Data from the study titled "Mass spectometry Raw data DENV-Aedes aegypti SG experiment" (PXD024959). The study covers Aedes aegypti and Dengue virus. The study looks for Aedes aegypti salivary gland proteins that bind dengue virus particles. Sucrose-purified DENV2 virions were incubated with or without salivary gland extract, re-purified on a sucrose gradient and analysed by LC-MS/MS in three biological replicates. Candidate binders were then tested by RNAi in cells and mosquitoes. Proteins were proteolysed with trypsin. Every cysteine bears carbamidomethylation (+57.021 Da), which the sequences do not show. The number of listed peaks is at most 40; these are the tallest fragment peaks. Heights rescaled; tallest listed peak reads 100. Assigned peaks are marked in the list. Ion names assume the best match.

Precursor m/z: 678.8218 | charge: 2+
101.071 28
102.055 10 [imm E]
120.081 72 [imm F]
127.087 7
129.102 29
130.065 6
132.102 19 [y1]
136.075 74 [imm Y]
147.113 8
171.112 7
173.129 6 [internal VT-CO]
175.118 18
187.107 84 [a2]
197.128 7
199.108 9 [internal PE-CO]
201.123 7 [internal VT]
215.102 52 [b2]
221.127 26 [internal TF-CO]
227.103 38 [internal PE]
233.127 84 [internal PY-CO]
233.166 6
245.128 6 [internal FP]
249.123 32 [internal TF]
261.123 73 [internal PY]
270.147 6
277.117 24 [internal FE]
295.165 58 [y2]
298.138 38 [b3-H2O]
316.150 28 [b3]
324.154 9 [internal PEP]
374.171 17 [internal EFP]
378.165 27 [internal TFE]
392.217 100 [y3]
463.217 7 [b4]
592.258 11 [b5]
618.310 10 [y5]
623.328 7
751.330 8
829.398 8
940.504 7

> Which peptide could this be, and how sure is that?
DVTFEFPEPYL
Posterior probability: 99%
Also possible: nothing close

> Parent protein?
40S ribosomal protein S7 (AaeL_AAEL009496, A0A1S4FMG3, Aedes aegypti), residues 182 to 192; it is shared, with other genes numbering 1.

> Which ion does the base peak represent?
mz=392.217; ion=y3; description=the last 3 residues (PYL), charge 1+

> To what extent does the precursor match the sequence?
Against the calculated m/z of 678.8215, the error is +0.4 ppm.

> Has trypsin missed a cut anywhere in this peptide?
No, none.